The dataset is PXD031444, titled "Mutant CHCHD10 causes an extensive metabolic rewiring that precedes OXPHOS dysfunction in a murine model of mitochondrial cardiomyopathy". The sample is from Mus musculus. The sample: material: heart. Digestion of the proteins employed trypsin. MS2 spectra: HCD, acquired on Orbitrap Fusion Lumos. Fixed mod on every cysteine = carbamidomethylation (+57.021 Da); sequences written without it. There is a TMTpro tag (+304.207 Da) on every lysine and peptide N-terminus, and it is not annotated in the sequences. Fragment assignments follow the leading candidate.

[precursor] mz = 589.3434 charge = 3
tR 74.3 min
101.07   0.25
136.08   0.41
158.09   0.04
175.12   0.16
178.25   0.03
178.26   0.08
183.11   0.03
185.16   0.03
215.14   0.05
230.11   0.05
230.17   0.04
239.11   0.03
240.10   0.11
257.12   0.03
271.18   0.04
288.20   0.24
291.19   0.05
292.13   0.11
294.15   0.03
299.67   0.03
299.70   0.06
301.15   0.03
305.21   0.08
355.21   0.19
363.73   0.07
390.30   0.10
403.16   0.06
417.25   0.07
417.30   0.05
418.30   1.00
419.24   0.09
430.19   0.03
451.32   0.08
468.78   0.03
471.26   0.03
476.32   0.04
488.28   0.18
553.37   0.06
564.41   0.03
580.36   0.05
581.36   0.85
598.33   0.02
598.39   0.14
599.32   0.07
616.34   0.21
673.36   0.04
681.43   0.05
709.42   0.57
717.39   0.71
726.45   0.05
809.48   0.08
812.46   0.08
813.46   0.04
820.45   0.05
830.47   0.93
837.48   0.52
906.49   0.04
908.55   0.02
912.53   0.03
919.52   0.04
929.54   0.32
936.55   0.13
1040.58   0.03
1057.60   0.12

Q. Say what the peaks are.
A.
101.07: imm(Q)
136.08: imm(Y)
158.09: y1-NH3
175.12: y1
215.14: int LT
230.11: int TQ
257.12: int QQ
271.18: y2-NH3
288.20: y2
292.13: int YQ
299.67: y5-H2O^2
301.15: int TQA
305.21: whole tag
390.30: a1
417.25: y3
418.30: b1
430.19: int TQAE
471.26: y4-NH3
488.28: y4
553.37: a2
581.36: b2
598.33: y5-H2O
599.32: y5-NH3
616.34: y5
681.43: a3
709.42: b3
717.39: y6
809.48: a4
812.46: y7-H2O
820.45: b4-NH3
830.47: y7
837.48: b4
908.55: a5
919.52: b5-NH3
929.54: y8
936.55: b5
1040.58: y9-NH3
1057.60: y9

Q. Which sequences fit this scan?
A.
  LYQQVLTQAELR (99%)

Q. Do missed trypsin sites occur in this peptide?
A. No missed cleavages.